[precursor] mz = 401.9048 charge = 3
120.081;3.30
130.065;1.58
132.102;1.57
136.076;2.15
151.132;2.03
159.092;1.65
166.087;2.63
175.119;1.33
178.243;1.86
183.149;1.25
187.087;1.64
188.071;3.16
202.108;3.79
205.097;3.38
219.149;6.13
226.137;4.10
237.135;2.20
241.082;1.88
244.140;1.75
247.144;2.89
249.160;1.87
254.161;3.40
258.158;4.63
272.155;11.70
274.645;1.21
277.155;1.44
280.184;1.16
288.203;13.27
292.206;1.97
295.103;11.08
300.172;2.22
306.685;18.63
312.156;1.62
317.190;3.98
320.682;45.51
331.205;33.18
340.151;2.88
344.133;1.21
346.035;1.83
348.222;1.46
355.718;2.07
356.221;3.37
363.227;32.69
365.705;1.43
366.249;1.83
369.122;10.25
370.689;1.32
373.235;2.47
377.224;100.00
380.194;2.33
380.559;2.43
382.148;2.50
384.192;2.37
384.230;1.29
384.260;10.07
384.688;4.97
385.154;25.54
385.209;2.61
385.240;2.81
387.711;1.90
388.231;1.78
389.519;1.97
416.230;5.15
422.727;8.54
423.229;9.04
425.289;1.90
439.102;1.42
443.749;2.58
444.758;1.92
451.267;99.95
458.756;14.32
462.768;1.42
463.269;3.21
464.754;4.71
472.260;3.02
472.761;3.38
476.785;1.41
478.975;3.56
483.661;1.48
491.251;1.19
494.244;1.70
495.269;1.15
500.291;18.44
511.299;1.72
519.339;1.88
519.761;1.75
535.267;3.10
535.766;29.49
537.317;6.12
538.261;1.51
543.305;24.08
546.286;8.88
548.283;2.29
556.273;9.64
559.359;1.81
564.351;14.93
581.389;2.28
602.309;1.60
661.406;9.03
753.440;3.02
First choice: SRIWPLYLR
Est. probability: 99%
Close rivals: none found
Chemical formula: C58H90N16O12; Calculated monoisotopic mass: 1202.6924 Da; Intensity explained: 52%; Backbone bonds with an ion: 6 of 8; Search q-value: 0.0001; Protein match: Pre-mRNA-splicing factor SYF1 (XAB2, Q9HCS7); Position in protein: 146-154; Protein's organism: Homo sapiens; Neutral mass: 1202.693 Da; Order not fixed by the main ion series: S1-R2, I3-W4
Assigned peaks: 136.076 Y immonium, 159.092 W immonium, 175.119 y1, 226.137 y3++, 244.140 b2, 249.160 int. LY-CO, 272.155 b4++, 277.155 int. LY, 288.203 y2, 300.172 int. IW, 320.682 b5++, 331.205 y5++, 377.224 b6++, 451.267 y3, 458.756 b7++, 543.305 b4, 564.351 y4, 661.406 y5, 753.440 b6

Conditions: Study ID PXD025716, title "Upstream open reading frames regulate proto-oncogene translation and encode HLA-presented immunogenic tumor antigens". The sample was obtained from Homo sapiens. Recorded for this sample: material: CD34-enriched hematopoietic progenitor cells from mobilized blood; clinical group: benign (no hematological malignancy); extract: HLA class I peptides (W6/32 immunoaffinity); method: nano-LC-MS/MS, Orbitrap Fusion Lumos, CID, positive. No protease step here; the peptides were measured undigested. These are CID spectra.